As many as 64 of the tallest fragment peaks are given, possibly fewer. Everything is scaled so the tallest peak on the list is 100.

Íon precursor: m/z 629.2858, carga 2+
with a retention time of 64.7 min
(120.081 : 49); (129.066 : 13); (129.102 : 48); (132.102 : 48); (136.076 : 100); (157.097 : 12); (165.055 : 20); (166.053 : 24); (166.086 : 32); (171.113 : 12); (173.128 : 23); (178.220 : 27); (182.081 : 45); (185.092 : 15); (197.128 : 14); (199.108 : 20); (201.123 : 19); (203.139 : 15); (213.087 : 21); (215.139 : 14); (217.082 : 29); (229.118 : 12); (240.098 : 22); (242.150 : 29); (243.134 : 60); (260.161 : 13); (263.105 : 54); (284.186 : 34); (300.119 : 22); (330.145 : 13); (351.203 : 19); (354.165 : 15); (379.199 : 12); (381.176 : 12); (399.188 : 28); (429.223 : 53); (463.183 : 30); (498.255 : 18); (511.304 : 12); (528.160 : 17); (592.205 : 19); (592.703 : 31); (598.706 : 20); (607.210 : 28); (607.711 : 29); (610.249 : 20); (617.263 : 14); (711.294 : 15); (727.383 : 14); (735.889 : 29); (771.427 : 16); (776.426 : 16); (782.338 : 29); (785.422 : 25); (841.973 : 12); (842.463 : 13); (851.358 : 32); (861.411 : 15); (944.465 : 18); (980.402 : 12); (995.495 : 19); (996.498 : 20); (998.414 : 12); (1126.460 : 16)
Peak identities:
132.102 y1 +L
260.161 y2 +Q
610.249 b5
711.294 b6 +T
782.338 b7 +A
998.414 b9 +SE
1126.460 b10 +Q
242.150 y2-H2O
243.134 y2-NH3
851.358 b8-H2O
980.402 b9-H2O
463.183 int. PSYD
120.081 immonium F
136.076 immonium Y
Sequence: FPSYDTASEQL
Certainty: very high, 99%
Mods: none | Molecular formula: C56H80N12O21 | Precursor error: +0.8 ppm | Backbone bonds with an ion: 5 of 10 | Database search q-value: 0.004 | Source protein: Poly(A)-specific ribonuclease PARN (PARN, O95453) | Species: Homo sapiens

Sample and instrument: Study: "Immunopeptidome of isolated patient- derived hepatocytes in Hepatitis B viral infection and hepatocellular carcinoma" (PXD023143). Sample: Homo sapiens. Recorded for this sample: extract: HLA-I bound peptides (immunoprecipitation). Proteolytic digestion was not part of the sample preparation. Acquired on Orbitrap Fusion Lumos with HCD.